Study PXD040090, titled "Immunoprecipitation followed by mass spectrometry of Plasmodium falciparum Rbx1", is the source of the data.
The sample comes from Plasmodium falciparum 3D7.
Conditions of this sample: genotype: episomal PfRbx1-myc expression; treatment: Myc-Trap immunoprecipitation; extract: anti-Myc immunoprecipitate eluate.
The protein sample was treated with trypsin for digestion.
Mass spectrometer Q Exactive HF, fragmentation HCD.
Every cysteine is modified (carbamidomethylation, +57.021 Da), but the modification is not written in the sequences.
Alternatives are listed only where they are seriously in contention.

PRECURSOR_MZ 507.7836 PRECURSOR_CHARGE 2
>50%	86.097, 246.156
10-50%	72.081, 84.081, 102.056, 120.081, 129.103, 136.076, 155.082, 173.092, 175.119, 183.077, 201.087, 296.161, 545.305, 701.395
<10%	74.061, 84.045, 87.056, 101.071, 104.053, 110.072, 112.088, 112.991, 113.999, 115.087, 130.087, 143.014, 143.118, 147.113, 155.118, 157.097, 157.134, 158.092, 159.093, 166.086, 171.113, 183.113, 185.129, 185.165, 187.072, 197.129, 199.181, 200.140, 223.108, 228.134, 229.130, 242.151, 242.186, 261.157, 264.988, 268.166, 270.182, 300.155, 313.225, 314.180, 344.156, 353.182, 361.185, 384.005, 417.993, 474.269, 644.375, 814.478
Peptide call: EALGVALDAR [very strong, 99%]
Precursor error: +2.1 ppm | Backbone bonds with an ion: 8 of 9 | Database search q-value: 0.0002 | Protein's organism: Plasmodium falciparum | Order not fixed by the main ion series: E1-A2
Peaks accounted for:
- 175.119: y1
- 246.156: y2
- 361.185: y3
- 474.269: y4
- 545.305: y5
- 644.375: y6
- 701.395: y7
- 814.478: y8
- 201.087: b2
- 158.092: y1-17
- 229.130: y2-17
- 344.156: y3-17
- 314.180: y6-17(2+)
- 183.077: b2-18
- 296.161: b3-18
- 353.182: b4-18
- 102.056: a1
- 173.092: a2
- 129.103: GV-28 internal
- 143.118: LG-28 internal
- 157.097: GV internal
- 157.134: AL-28 internal
- 171.113: LG internal
- 185.129: AL internal
- 187.072: DA internal
- 228.134: GVA internal
- 242.151: ALG internal
- 270.182: LGV internal
- 300.155: ALD internal
- 72.081: imm(V)
- 84.045: imm(E-18)
- 86.097: imm(L/I)
- 112.088: imm(R-17)